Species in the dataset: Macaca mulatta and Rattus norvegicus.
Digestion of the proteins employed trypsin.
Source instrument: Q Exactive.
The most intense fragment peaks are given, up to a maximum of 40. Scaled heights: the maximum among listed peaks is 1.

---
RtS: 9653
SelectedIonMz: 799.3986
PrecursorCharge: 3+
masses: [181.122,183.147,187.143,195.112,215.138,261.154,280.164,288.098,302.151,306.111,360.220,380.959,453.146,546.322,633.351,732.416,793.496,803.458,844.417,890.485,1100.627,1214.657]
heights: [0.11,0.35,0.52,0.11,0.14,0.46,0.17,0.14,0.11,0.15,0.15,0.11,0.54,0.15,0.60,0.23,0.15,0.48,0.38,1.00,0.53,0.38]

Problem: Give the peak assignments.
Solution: 261.154 = y_2 | 288.098 = b_3-H2O | 306.111 = b_3 | 360.220 = y_3 | 453.146 = b_4 | 546.322 = y_5 | 633.351 = y_6 | 732.416 = y_7 | 803.458 = y_8 | 890.485 = y_9 | 1100.627 = y_11 | 1214.657 = y_12

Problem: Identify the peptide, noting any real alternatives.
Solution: SSMM(ox)PGFLSEVNPLSAVSSVVNK
Confidence: almost certain, 98%

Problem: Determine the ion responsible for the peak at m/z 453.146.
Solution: m/z 453.146, ion b_4, the first 4 residues (SSMM), charge 1+.

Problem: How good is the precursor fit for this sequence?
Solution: With a calculated m/z of 799.3994, the error comes to -1.0 ppm.

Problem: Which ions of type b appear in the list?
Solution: b3 and b4.

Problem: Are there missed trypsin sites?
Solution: None present.